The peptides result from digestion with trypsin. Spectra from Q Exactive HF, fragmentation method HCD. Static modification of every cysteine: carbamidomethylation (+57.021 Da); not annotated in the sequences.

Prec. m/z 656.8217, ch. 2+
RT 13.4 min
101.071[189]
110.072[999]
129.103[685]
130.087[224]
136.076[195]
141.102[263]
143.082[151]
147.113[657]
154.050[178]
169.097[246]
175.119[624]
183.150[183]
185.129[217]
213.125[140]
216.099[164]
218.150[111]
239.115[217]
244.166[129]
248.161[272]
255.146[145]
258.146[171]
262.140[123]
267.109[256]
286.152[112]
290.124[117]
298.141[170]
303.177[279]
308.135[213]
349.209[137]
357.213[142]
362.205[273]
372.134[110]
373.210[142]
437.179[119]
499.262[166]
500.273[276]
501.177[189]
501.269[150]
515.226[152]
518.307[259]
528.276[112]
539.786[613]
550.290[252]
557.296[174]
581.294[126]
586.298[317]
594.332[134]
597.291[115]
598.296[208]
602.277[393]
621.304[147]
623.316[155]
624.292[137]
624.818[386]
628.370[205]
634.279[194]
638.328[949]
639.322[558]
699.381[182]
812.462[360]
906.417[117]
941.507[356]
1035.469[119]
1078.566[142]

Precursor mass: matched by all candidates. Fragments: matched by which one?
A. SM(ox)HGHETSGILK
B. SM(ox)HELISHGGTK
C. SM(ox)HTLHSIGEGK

B - SM(ox)HELISHGGTK.

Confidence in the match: near certain
Explained peaks: y1 147.113 | y2 248.161 | y4 362.205 | y5 499.262 | y6 586.298 | y7 699.381 | y8 812.462 | y9 941.507 | y10 1078.566 | y10²⁺ 539.786 | b3 372.134 | b4 501.177 | y1-H2O 129.103 | y1-NH3 130.087 | b3-CH4SO 308.135 | b4-CH4SO 437.179 | parent-CH4SO²⁺ 624.818 | internal GGT 216.099 | imm(H) 110.072